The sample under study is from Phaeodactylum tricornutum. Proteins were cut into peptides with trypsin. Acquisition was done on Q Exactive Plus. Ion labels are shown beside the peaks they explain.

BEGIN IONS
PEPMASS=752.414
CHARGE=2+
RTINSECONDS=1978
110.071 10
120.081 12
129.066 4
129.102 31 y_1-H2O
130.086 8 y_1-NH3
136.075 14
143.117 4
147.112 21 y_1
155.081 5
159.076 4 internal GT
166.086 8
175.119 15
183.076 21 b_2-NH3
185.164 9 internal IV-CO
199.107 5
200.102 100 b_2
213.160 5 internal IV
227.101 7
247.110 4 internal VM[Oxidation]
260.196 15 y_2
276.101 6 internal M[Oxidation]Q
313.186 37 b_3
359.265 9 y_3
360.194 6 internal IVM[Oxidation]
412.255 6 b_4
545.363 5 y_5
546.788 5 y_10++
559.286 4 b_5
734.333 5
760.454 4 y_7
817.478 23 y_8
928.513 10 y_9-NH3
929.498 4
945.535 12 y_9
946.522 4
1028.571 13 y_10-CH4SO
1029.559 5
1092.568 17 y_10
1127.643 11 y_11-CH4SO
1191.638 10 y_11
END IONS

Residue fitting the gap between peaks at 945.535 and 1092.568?
Measured gap 147.033 versus residue mass 147.035: a match to methionine (M) with oxidation.

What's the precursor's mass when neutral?
The calculation (m/z − 1.00728) × 2 returns 1502.813 Da.

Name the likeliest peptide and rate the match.
AQIVM[Oxidation]QGTNSVVLK (confidence 99%)

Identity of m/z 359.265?
The ion y_3 accounts for m/z 359.265: the last 3 residues (VLK), charge 1+.

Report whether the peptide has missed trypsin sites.
None present.